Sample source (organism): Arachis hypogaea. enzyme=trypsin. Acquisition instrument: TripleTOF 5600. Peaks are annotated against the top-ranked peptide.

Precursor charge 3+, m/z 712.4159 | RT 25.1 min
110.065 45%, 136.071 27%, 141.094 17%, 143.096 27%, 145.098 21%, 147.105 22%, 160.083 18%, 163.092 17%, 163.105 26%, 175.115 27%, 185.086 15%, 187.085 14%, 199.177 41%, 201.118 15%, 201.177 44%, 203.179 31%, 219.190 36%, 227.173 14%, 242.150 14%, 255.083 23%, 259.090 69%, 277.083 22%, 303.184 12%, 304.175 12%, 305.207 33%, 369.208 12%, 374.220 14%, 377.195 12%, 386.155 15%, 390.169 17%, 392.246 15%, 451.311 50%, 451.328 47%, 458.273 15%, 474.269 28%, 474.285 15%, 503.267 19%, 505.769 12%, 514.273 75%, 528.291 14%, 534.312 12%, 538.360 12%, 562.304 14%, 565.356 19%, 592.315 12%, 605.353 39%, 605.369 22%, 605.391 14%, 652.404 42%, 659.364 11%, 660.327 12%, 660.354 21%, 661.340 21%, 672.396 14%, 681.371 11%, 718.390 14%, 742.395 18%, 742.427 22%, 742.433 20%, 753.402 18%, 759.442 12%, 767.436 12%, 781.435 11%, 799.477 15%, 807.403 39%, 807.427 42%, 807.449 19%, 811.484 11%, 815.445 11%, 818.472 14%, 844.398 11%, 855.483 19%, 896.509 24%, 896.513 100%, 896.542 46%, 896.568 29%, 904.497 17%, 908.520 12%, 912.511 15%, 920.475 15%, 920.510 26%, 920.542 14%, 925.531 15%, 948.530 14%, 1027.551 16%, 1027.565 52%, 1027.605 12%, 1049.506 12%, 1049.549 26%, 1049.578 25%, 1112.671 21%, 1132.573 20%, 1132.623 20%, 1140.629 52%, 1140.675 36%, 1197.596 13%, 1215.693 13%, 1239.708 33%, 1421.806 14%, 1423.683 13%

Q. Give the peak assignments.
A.
392.246,b1+
451.311,y1+
505.769,b7-NH3++
514.273,b7++
562.304,b8-NH3++
565.356,y2+
605.353,b3+
652.404,y3+
660.354,b10-NH3++
742.427,b4+
799.477,y4+
855.483,b5+
896.513,y5+
912.511,b6+
1027.551,b7+
1140.629,b8+
1239.708,b9+

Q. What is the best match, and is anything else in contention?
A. (itraq8)-SVNHLGDLVPFSNK(itraq8) (99%)

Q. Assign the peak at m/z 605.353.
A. The signal at m/z 605.353 is annotated b3+: the first 3 residues (SVN), charge 1+.

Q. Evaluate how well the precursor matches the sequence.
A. Computed m/z 712.4071, giving +12.3 ppm error.